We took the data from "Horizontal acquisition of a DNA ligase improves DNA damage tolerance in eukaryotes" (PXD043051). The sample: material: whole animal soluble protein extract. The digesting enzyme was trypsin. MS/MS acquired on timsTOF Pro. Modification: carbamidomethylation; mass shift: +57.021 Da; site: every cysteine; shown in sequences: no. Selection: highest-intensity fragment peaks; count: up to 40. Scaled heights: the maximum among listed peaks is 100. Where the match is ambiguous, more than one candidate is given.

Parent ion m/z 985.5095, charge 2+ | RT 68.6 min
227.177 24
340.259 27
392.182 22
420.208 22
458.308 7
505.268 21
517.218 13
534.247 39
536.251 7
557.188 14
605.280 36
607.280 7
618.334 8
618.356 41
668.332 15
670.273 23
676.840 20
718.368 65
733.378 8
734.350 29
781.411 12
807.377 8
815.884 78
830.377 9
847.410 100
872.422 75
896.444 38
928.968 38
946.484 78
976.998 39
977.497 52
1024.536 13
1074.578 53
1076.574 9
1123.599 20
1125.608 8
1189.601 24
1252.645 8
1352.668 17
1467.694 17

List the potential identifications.
LLLYDYDKVELANMNR
Confidence: very high

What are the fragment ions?
847.410 is y7, 946.484 is y8, 815.884 is y13^2+, 872.422 is y14^2+, 718.368 is y6, 1074.578 is y9, 977.497 is precursor-NH3^2+ 13C, 618.356 is b5, 534.247 is y4, 976.998 is precursor-NH3^2+, 928.968 is y15^2+, 896.444 is b7, 605.280 is y5, 734.350 is y12^2+, 340.259 is b3, 1189.601 is y10, 227.177 is b2, 392.182 is int(LYD), 420.208 is y3, 505.268 is int(LLYD), 676.840 is y11^2+, 1123.599 is b9, 1467.694 is y12, 1352.668 is y11, 668.332 is y11-NH3^2+, 557.188 is int(YDYD), 1024.536 is b8, 517.218 is y4-NH3, 781.411 is b6, 830.377 is y7-NH3, 807.377 is y13-NH3^2+, 1252.645 is b10

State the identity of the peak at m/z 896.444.
The identity of the m/z 896.444 peak is b7: the first 7 residues (LLLYDYD), charge 1+.

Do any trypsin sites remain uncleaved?
1: after K8.

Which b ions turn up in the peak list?
b2, b3, b5, b6, b7, b8, b9 and b10.

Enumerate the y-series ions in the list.
y3, y4, y5, y6, y7, y8, y9, y10, y11, y12, y13, y14 and y15.